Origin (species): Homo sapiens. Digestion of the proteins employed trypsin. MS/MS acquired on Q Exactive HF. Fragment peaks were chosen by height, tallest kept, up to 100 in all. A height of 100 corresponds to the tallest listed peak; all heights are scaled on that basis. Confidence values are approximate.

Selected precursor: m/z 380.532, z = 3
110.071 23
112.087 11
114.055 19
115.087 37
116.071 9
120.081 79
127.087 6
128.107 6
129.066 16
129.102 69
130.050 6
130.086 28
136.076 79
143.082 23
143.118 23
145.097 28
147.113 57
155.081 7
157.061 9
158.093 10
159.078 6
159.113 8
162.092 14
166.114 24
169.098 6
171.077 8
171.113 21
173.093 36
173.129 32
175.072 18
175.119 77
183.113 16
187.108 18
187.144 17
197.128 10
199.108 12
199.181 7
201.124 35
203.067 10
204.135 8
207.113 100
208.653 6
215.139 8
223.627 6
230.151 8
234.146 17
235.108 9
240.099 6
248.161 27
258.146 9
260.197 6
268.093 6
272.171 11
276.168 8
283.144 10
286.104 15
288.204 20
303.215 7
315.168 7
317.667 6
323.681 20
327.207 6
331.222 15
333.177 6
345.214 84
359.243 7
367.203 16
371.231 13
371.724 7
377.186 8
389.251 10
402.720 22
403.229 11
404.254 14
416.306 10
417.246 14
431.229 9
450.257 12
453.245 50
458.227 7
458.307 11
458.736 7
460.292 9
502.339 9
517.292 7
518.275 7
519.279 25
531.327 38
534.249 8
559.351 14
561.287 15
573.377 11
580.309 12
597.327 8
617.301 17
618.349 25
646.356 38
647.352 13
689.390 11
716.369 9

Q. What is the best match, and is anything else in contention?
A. SFTAVSTDRR (99%)

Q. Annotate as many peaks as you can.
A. imm. R-NH3 at 112.087, imm. F at 120.081, y1-NH3 at 158.093, y2++ at 166.114, y1 at 175.119, a2 at 207.113, y3++ at 223.627, b2 at 235.108, internal-AVS at 258.146, y5++ at 317.667, y2 at 331.222, y6++ at 367.203, y7++ at 402.720, y8++ at 453.245, y5-NH3 at 617.301, y6-NH3 at 716.369

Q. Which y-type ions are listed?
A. y1, y2, y3, y5, y6, y7 and y8.

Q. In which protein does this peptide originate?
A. Leucine-rich repeat LGI family member 2 (LGI2, Q8N0V4), residues 512 to 521.

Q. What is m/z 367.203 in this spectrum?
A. m/z 367.203 is labelled y6++, which refers to the last 6 residues (VSTDRR), charge 2+.